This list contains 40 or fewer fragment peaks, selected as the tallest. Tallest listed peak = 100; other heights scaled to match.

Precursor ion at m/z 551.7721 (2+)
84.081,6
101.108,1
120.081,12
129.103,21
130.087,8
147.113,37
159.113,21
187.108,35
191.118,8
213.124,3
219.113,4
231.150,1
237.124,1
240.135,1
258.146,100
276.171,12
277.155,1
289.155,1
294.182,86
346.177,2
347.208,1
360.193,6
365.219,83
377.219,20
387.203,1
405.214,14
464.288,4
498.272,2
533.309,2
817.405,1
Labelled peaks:
y1: 147.113
y7: 817.405
y1-H2O: 129.103
y1-NH3: 130.087
a3: 258.146
Imm-K-NH3: 84.081
Imm-K: 101.108
Proposed peptide: DAVEQQGEVK, 0.60
Neutral mass: 1101.530 Da

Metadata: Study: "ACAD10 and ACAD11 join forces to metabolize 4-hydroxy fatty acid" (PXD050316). Source organism: Homo sapiens. Experimental condition: material: cell lysate affinity pull-down; extract: anti-HA pull-down. Proteolysis: trypsin. Instrument used: Orbitrap Fusion Lumos. Fragmentation used: HCD.